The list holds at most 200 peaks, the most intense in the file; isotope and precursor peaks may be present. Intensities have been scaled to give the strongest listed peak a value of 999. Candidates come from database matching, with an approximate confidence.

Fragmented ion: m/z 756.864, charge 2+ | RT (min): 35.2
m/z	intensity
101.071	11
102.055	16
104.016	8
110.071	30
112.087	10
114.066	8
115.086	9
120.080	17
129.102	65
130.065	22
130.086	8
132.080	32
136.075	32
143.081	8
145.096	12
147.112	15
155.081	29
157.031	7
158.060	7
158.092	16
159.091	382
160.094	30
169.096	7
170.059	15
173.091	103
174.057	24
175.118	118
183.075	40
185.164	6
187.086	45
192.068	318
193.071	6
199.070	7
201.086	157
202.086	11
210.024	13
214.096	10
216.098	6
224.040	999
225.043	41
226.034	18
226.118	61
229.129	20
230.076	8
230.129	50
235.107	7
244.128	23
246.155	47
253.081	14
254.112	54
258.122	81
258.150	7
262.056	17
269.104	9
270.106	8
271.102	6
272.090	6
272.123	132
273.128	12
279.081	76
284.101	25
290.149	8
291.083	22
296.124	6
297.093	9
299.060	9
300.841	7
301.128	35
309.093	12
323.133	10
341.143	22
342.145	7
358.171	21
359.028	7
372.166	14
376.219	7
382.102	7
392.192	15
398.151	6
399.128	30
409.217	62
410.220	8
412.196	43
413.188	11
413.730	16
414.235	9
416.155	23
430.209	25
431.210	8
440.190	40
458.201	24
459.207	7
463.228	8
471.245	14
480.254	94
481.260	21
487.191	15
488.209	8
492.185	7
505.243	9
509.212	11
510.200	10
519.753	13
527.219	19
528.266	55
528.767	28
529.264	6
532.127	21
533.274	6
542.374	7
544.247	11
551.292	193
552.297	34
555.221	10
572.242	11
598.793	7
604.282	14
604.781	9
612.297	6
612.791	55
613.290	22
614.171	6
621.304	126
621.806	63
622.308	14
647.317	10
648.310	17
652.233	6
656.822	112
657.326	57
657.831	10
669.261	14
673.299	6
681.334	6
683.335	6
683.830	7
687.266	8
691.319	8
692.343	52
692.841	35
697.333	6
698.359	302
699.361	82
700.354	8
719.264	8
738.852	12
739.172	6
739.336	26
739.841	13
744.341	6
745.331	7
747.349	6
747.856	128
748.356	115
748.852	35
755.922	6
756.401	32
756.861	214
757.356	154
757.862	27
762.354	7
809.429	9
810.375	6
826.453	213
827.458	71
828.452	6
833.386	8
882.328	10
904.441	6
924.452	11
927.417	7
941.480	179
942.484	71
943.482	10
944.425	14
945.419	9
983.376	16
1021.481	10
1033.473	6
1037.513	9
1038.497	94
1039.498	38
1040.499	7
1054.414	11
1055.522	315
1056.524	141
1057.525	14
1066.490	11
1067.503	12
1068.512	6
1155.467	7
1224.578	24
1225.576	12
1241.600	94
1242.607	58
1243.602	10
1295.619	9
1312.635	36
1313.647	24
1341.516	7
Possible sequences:
  EAAWNDKFAAYAR 0.99
Formula: C69H97N19O20
Intensity explained: 67%
Cleavages seen: 12 of 12
Stretches of unproven order: none
Labelled peaks:
| m/z | ion |
|---|---|
| 102.055 | a1 |
| 112.087 | imm. R-17 |
| 115.086 | AA-28 internal |
| 120.080 | imm. F |
| 136.075 | imm. Y |
| 143.081 | AA internal |
| 158.092 | y1-17 |
| 159.091 | imm. W |
| 160.094 | imm. W isotope |
| 173.091 | a2 |
| 175.118 | y1 |
| 183.075 | b2-18 |
| 201.086 | b2 |
| 229.129 | y2-17 |
| 230.076 | ND internal |
| 230.129 | AW-28 internal |
| 235.107 | AY internal |
| 244.128 | a3 |
| 246.155 | y2 |
| 254.112 | b3-18 |
| 258.122 | AW internal |
| 272.123 | b3 |
| 273.128 | b3 isotope |
| 290.149 | FAA internal |
| 301.128 | WN internal |
| 358.171 | NDK internal |
| 372.166 | AWN internal |
| 392.192 | y3-17 |
| 409.217 | y3 |
| 410.220 | y3 isotope |
| 413.730 | y7^2 |
| 414.235 | y7^2 isotope |
| 416.155 | WND internal |
| 430.209 | a4 |
| 431.210 | a4 isotope |
| 440.190 | b4-18 |
| 458.201 | b4 |
| 459.207 | b4 isotope |
| 463.228 | y4-17 |
| 471.245 | y8^2 |
| 480.254 | y4 |
| 481.260 | y4 isotope |
| 487.191 | AWND internal |
| 519.753 | y9-17^2 |
| 528.266 | y9^2 |
| 528.767 | y9^2 isotope |
| 529.264 | y9^2 2nd isotope |
| 544.247 | b10-17^2 |
| 551.292 | y5 |
| 552.297 | y5 isotope |
| 555.221 | b5-17 |
| 572.242 | b5 |
| 612.297 | y10-18^2 |
| 612.791 | y10-17^2 |
| 613.290 | y10-17^2 isotope |
| 621.304 | y10^2 |
| 621.806 | y10^2 isotope |
| 622.308 | y10^2 2nd isotope |
| 648.310 | y11-17^2 |
| 656.822 | y11^2 |
| 657.326 | y11^2 isotope |
| 657.831 | y11^2 2nd isotope |
| 669.261 | b6-18 |
| 681.334 | y6-17 |
| 683.335 | y12-18^2 |
| 683.830 | y12-17^2 |
| 687.266 | b6 |
| 692.343 | y12^2 |
| 692.841 | y12^2 isotope |
| 698.359 | y6 |
| 699.361 | y6 isotope |
| 747.856 | prec-18^2 |
| 748.356 | prec-18^2 isotope |
| 748.852 | prec-18^2 2nd isotope |
| 756.861 | prec^2 |
| 757.356 | prec^2 isotope |
| 757.862 | prec^2 2nd isotope |
| 809.429 | y7-17 |
| 826.453 | y7 |
| 827.458 | y7 isotope |
| 924.452 | y8-17 |
| 941.480 | y8 |
| 942.484 | y8 isotope |
| 943.482 | y8 2nd isotope |
| 944.425 | b8-18 |
| 1033.473 | b9 |
| 1037.513 | y9-18 |
| 1038.497 | y9-17 |
| 1039.498 | y9-17 isotope |
| 1040.499 | y9-17 2nd isotope |
| 1055.522 | y9 |
| 1056.524 | y9 isotope |
| 1057.525 | y9 2nd isotope |
| 1224.578 | y10-17 |
| 1225.576 | y10-17 isotope |
| 1241.600 | y10 |
| 1242.607 | y10 isotope |
| 1243.602 | y10 2nd isotope |
| 1295.619 | y11-17 |
| 1312.635 | y11 |
| 1313.647 | y11 isotope |

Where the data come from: Proteolysis was carried out with trypsin. Run on Q Exactive HF.